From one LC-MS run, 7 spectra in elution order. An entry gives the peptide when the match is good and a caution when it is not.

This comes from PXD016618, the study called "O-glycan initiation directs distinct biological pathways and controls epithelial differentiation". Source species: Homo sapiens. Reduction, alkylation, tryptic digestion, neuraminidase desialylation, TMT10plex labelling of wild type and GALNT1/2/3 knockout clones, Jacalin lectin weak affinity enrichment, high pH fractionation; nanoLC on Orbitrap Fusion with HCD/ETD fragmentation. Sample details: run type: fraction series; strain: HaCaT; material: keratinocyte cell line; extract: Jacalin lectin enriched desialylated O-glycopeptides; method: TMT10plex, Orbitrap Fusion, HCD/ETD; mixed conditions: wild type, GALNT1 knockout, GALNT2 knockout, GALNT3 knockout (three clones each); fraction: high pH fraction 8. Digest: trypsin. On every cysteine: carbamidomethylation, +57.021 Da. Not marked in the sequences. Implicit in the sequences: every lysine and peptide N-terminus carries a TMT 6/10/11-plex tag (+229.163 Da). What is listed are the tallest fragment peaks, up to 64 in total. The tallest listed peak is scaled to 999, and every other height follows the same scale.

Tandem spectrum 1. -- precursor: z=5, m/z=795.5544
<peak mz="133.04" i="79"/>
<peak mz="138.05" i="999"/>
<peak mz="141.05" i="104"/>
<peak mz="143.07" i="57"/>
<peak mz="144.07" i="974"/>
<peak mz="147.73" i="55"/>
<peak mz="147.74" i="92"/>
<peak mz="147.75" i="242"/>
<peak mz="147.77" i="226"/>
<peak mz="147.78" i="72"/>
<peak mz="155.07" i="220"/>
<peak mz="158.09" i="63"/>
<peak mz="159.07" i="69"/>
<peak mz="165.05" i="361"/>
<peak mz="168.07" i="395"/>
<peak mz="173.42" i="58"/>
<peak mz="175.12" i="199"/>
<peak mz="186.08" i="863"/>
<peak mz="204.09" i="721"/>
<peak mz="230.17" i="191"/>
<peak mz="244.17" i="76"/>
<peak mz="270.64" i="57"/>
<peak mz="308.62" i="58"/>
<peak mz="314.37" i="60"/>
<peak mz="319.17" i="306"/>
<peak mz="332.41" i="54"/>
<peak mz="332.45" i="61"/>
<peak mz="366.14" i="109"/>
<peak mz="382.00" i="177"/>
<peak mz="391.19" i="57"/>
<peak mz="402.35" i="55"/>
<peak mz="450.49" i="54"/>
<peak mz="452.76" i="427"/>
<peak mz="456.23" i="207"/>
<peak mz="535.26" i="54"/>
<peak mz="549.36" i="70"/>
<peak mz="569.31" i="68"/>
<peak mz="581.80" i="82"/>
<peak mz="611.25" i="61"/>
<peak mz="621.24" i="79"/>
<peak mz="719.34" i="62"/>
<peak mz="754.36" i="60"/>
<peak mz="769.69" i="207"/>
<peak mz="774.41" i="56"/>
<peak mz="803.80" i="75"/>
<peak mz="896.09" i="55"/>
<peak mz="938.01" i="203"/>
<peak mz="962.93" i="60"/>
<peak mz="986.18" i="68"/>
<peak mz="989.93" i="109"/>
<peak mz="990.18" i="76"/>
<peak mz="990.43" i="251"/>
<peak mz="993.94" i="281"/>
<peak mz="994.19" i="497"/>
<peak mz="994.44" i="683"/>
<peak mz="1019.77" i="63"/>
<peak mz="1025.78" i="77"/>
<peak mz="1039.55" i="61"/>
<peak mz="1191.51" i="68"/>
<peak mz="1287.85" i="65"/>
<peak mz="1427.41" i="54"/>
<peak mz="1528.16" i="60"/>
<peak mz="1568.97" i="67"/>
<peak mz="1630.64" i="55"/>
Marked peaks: y1 +R at 175.12 | y3 +GS at 319.17 | y4 +H at 456.23 | y5 +I at 569.31 | b4++ at 452.76 | b6++ +EE at 581.80 | b9++ +NCA at 754.36 | b16+++ at 769.69 | y1-NH3 at 158.09 | b22-H2O++ at 1528.16 | precursor++++ at 993.94 | imm(C(cam)) at 133.04 | tag ion at 230.17 | precursor++++ M+1 at 994.19 | precursor++++ M+2 at 994.44
Best hit: DKSDEENCAVATCRPDEFQCSDGNCIHGSR as its M+1 isotope
Est. probability: 0.90
Bond coverage: 8 of 29; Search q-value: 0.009

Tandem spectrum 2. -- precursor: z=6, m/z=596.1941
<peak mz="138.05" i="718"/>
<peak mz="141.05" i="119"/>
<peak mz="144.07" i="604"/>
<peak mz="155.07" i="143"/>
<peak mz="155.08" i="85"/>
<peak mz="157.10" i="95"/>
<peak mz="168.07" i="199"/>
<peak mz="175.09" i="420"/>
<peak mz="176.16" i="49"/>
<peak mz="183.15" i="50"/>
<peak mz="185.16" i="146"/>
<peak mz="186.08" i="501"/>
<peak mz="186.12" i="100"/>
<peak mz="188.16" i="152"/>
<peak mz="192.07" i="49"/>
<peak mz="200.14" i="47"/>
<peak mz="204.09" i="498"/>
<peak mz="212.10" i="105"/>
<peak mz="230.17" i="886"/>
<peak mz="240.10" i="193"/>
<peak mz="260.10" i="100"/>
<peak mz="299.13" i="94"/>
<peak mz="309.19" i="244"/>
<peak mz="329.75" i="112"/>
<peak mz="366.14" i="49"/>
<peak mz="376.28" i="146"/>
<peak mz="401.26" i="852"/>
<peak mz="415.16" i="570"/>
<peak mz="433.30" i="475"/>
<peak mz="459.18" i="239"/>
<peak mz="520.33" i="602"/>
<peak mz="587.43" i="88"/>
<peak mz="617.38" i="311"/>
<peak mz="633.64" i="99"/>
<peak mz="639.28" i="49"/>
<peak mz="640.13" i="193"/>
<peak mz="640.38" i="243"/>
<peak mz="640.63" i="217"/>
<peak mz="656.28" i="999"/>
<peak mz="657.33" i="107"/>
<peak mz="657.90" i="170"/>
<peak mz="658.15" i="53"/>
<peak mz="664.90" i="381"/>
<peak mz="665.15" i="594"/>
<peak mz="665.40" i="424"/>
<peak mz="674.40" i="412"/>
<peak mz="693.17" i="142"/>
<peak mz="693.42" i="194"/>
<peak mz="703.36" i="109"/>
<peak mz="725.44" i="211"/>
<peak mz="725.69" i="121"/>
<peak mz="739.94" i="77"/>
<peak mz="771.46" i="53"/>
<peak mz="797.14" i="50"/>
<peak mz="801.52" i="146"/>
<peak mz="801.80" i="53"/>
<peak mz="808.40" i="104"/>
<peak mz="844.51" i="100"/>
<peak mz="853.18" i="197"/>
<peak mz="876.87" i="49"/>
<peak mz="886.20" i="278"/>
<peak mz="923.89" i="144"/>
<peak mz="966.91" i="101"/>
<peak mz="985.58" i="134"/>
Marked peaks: y1 +K at 376.28 | y2 +G at 433.30 | y3 +S at 520.33 | y4 +P at 617.38 | y4++ at 309.19 | y5 +G at 674.40 | b1 +K at 587.43 | b3 +VD at 801.52 | b3++ at 401.26 | b16+++ at 797.14 | b18+++ +PA at 853.18 | b19+++ +V at 886.20 | b20+++ +I at 923.89 | b22+++ +QG at 985.58 | int(GPSG) at 299.13 | tag ion at 230.17
Best hit: KVDGGGTSAASKPKSTPAVIQGPSGK as its M+1 isotope
Est. probability: 0.90
Bond coverage: 11 of 25; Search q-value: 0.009

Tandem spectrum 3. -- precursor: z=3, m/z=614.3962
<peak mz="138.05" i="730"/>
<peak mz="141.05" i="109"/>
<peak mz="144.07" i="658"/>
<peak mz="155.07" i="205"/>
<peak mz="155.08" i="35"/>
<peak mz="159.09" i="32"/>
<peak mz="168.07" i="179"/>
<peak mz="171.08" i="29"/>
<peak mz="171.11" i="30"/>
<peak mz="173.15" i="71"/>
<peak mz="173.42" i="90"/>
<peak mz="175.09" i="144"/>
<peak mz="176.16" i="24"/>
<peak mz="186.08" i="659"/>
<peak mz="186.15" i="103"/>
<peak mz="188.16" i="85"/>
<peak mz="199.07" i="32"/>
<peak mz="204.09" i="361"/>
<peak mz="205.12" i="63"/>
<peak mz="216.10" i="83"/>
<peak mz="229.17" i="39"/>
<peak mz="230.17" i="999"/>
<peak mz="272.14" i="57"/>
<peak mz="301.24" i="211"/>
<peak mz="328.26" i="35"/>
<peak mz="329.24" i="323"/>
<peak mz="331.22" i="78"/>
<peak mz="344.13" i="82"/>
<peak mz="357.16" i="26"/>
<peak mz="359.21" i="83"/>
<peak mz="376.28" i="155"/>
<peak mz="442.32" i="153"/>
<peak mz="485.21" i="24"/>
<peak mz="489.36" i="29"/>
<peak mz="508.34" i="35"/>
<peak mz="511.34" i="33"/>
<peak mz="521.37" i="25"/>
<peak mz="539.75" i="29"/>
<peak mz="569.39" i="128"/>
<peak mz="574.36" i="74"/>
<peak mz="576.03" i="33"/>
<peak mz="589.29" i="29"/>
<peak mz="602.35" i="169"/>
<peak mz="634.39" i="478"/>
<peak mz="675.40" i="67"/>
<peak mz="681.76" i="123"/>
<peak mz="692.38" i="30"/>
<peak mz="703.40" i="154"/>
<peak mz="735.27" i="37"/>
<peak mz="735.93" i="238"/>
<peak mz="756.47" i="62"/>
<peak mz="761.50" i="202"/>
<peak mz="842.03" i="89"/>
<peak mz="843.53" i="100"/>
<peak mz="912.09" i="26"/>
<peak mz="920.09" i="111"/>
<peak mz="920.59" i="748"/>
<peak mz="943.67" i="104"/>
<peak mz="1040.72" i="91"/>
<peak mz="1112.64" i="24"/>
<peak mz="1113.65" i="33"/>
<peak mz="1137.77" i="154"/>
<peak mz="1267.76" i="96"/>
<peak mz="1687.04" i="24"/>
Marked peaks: y1 +K at 376.28 | y2 +I at 489.36 | y4 +PK at 943.67 | y5 +P at 1040.72 | y6 +P at 1137.77 | y6++ at 569.39 | y9++ +LCT at 756.47 | b1 +V at 329.24 | b2 +L at 442.32 | b3 +C at 602.35 | b4 +T at 703.40 | a1 at 301.24 | a3 at 574.36 | a4 at 675.40 | precursor++ at 920.59 | tag ion at 230.17
Best hit: VLCTPPPKIK as its M+1 isotope
Est. probability: 0.99
Bond coverage: 8 of 9; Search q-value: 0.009

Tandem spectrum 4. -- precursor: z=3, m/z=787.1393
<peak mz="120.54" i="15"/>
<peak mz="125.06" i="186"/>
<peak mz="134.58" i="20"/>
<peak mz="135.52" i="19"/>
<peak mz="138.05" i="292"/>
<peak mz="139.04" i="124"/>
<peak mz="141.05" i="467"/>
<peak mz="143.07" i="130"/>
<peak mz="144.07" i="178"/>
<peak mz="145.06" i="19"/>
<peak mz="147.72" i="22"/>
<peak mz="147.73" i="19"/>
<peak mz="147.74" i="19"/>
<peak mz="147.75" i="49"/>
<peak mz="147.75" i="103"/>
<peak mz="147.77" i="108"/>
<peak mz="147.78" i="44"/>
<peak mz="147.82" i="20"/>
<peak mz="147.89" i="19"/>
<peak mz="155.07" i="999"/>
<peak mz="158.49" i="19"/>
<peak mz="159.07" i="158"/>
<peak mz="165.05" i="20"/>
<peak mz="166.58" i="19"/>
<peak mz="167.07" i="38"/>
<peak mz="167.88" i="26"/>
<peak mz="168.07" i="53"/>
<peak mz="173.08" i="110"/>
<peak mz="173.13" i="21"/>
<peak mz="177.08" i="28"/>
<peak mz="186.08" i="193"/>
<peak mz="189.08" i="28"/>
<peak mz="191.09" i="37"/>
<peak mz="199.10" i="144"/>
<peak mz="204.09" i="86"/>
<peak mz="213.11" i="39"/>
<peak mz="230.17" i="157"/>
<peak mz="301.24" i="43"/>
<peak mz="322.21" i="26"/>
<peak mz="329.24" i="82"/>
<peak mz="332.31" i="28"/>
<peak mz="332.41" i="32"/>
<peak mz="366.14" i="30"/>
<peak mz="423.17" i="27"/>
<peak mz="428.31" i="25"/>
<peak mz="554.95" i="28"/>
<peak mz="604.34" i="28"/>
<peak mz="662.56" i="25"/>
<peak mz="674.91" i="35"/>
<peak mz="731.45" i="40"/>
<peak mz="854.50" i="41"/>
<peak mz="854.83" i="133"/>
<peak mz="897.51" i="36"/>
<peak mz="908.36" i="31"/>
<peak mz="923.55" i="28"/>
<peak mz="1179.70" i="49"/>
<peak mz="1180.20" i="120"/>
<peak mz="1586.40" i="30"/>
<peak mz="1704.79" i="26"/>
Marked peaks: y6 at 604.34 | y9 +PPV at 897.51 | b1 +V at 329.24 | b8++ at 674.91 | b9++ +L at 731.45 | a1 at 301.24 | precursor++ at 1179.70 | tag ion at 230.17 | precursor++ M+1 at 1180.20
Best hit: VSVTKPFMLPPVAASSLR as its M+1 isotope
Est. probability: 0.55

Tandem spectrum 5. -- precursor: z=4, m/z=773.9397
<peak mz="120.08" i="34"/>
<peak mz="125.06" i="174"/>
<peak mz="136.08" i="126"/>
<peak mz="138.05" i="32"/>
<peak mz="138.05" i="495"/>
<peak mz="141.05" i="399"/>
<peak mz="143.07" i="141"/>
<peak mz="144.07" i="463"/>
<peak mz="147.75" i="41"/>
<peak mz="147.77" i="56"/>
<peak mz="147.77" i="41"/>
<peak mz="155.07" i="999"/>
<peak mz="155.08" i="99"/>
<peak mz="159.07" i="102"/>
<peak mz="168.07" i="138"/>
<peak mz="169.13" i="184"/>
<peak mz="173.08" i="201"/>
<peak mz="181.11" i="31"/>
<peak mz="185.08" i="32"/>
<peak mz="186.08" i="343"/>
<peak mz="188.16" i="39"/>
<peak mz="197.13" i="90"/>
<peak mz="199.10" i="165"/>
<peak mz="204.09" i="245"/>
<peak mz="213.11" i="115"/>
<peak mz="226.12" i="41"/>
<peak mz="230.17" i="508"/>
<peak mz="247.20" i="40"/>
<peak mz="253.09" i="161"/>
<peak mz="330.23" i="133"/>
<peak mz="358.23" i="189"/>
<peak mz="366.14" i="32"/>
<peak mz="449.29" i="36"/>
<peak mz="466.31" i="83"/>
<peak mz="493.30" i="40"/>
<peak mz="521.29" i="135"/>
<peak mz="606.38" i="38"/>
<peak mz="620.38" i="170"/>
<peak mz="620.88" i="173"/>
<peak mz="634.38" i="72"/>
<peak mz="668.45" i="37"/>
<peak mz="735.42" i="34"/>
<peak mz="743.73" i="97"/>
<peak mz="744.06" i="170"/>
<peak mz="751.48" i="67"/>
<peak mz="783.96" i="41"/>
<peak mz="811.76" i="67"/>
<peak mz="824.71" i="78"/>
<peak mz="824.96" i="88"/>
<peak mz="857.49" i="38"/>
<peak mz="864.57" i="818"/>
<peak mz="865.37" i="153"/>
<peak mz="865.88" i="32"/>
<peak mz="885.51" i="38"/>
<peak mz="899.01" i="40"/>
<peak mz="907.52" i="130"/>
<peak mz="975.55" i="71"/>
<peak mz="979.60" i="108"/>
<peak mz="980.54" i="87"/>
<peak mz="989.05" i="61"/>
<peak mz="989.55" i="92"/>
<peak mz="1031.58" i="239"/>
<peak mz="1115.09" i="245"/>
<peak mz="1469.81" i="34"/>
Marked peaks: y6 at 668.45 | y8 +PV at 864.57 | y9 +D at 979.60 | b1 +Q at 358.23 | b2 +Y at 521.29 | b3 +L at 634.38 | b4 +T at 735.42 | b6++ +FK at 620.38 | b11++ at 907.52 | b12++ +Y at 989.05 | b14++ +HD at 1115.09 | b14+++ at 743.73 | a1 at 330.23 | a2 at 493.30 | a3 at 606.38 | precursor+++ at 1031.58 | int(PVLR) at 466.31 | imm(F) at 120.08 | imm(Y) at 136.08 | tag ion at 230.17 | b6++ M+1 at 620.88 | b14+++ M+1 at 744.06 | b12++ M+1 at 989.55
Best hit: QYLTFKPQTFTYHDPVLRPGIL
Est. probability: 0.90
Bond coverage: 10 of 21; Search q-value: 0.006; Cleavage: one end was not made by the enzyme

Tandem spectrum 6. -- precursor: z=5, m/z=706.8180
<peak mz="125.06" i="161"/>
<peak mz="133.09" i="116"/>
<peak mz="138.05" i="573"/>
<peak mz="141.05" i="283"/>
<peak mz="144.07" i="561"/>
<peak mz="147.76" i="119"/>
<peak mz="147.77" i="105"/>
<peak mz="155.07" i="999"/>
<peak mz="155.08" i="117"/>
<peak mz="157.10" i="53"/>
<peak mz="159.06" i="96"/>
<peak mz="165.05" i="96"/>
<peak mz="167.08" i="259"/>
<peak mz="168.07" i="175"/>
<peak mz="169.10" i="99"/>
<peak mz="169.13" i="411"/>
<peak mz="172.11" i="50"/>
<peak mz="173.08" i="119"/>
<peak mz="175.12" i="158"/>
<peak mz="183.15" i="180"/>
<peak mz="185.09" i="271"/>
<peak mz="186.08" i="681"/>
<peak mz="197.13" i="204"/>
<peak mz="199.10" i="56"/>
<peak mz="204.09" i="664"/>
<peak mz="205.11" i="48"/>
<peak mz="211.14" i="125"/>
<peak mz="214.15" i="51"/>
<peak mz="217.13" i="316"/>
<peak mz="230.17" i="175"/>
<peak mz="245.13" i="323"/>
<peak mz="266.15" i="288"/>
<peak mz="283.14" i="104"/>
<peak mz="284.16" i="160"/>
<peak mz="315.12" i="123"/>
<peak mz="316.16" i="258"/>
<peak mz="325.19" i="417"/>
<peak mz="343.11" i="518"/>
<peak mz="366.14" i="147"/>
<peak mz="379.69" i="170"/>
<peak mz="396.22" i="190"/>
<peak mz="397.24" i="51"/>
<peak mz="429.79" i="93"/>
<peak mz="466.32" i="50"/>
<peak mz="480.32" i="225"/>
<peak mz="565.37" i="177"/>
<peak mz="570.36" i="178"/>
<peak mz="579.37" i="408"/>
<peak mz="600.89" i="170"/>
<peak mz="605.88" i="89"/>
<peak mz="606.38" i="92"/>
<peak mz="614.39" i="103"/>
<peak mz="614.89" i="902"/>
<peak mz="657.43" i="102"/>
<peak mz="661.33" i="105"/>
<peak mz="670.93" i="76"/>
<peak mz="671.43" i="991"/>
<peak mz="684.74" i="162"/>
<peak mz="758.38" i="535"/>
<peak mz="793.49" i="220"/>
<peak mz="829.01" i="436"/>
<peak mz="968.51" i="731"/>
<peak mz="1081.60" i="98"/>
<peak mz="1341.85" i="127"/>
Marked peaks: y1 +R at 175.12 | y6 at 661.33 | y7 +P at 758.38 | y7++ at 379.69 | y9 +PL at 968.51 | y10 +L at 1081.60 | b4++ at 429.79 | b5++ +T at 480.32 | b7++ +PT at 579.37 | b8++ +A at 614.89 | b9 +L at 1341.85 | b9++ at 671.43 | b11++ +PF at 793.49 | b12++ +A at 829.01 | b7-H2O++ at 570.36 | b8-H2O++ at 605.88 | int(PSV-H2O) at 266.15 | int(PGQ) at 283.14 | int(PSV) at 284.16 | int(PFA) at 316.16 | int(PVQ) at 325.19 | int(APVQ) at 396.22 | int(PSVI) at 397.24 | tag ion at 230.17 | b8-H2O++ M+1 at 606.38
Best hit: IKGTTPTALPFAPVQAPSVILPLPGQSVDR as its M+1 isotope
Est. probability: 0.90
Bond coverage: 12 of 29; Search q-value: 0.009

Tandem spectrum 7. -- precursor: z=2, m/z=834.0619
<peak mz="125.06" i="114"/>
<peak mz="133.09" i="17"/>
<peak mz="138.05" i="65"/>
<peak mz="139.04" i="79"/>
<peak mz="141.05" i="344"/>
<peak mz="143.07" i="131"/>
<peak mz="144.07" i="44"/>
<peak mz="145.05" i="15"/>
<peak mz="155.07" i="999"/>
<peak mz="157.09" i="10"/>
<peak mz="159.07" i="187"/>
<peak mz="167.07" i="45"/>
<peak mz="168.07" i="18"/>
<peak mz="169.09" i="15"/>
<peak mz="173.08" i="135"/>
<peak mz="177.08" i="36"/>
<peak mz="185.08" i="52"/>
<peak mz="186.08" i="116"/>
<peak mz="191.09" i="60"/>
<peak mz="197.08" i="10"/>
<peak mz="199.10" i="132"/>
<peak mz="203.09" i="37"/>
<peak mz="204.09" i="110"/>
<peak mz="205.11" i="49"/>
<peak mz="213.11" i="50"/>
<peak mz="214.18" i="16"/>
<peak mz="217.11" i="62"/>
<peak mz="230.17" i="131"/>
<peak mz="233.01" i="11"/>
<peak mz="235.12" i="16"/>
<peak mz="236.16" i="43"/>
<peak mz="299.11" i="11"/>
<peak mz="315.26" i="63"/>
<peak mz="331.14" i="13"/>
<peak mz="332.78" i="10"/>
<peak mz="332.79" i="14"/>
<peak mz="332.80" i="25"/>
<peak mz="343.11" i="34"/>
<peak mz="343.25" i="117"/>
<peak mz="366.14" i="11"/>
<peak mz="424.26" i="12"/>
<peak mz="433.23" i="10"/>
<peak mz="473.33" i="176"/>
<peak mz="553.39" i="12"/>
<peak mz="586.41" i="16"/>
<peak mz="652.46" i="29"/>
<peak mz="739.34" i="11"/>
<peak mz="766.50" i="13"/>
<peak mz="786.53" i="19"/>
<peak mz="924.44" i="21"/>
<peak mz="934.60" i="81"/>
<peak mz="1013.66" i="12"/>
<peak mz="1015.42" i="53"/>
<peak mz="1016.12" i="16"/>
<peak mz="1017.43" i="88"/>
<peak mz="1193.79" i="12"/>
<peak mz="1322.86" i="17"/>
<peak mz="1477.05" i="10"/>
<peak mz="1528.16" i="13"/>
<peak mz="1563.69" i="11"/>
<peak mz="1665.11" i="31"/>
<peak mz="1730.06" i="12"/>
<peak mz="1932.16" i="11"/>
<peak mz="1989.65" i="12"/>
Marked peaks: y2 +PK at 473.33 | y3 +L at 586.41 | y5 +SL at 786.53 | y7 +NI at 1013.66 | y10 +PLV at 1322.86 | b1 +I at 343.25 | b3 +PL at 553.39 | b4 +V at 652.46 | b5 +N at 766.50 | a1 at 315.26 | precursor at 1665.11 | tag ion at 230.17
Best hit: IPLVNISLLPK as its M+2 isotope
Est. probability: 0.85
Bond coverage: 7 of 10